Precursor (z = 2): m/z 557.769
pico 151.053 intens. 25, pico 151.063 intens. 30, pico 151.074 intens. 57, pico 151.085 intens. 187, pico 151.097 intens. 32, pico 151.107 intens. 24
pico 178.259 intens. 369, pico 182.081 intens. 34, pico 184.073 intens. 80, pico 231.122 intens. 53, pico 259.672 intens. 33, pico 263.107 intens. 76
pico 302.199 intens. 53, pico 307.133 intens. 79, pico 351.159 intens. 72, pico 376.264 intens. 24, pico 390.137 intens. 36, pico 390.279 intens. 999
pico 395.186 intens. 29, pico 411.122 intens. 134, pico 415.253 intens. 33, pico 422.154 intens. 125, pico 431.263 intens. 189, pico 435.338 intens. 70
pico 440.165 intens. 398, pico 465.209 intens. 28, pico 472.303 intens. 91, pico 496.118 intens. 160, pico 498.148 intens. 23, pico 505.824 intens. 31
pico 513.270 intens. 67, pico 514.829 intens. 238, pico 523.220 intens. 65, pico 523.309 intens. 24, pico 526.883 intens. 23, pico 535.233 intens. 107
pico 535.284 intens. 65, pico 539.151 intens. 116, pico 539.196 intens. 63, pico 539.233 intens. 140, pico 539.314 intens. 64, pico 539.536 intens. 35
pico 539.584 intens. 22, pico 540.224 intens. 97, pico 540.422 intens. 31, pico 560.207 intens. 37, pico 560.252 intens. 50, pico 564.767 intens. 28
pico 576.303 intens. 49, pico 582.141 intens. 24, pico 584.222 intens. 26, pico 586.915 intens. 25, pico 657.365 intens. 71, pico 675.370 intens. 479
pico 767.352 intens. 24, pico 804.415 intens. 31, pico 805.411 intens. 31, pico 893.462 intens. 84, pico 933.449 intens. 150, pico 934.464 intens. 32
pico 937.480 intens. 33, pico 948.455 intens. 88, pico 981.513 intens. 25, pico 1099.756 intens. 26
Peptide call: TVFDLVEEY (99%)
Modified residues: none | Formula: C52H75N9O18 | Intensity explained: 25% | From protein: Nuclear pore complex protein Nup107 (NUP107, P57740) | Species: Homo sapiens | Measured neutral mass: 1113.523 Da | Order not fixed by the main ion series: T1-F3, D4-L5
Peak labels: 675.37 (b6) | 440.17 (y3) | 933.45 (b8) | 539.23 (y4) | 422.15 (y3-H2O) | 657.37 (b6-H2O) | 576.30 (b5) | 182.08 (y1) | 804.42 (b7) | 767.35 (y6)

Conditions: Sample species: Homo sapiens. Experimental condition: material: brain tumor tissue; clinical group: medulloblastoma; extract: HLA class I immunoprecipitation (W6/32). The samples were not digested with a protease. Measured on Orbitrap Fusion Lumos (CID).